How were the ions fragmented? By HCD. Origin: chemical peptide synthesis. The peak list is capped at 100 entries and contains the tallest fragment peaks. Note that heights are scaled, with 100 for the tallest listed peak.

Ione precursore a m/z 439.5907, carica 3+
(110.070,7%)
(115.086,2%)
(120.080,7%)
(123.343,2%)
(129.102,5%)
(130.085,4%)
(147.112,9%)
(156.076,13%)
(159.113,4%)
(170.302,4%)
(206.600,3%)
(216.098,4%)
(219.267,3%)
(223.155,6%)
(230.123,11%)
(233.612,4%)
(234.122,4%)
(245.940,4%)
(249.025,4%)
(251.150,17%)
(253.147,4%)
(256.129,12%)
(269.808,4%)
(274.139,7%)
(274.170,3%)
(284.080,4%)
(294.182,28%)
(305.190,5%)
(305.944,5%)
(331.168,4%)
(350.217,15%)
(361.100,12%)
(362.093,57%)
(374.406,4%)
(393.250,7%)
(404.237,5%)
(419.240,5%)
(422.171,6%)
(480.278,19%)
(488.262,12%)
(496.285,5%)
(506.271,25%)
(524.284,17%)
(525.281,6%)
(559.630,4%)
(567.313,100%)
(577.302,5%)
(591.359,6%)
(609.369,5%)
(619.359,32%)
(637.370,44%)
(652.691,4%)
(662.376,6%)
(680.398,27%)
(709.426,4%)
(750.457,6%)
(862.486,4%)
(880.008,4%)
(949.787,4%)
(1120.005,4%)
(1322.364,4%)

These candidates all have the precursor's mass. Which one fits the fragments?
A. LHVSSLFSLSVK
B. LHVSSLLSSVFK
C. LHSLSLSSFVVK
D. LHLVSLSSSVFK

LHVSSLLSSVFK, listed as B.

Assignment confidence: 99%
Matched peaks:
y5: 567.313
b6: 637.370
b6-H2O: 619.359
y2: 294.182
y6: 680.398
b5-H2O: 506.271
y4: 480.278
b5: 524.284
b2: 251.150
b3: 350.217
VSS-H2O internal: 256.129
y1: 147.112
VSS internal: 274.139
H immonium: 110.070
y3: 393.250
F immonium: 120.080
y6-H2O: 662.376
b7: 750.457
a2: 223.155
y1-H2O: 129.102
a6: 609.369
b8++: 419.240
a5: 496.285
y1-NH3: 130.085
y8-H2O: 862.486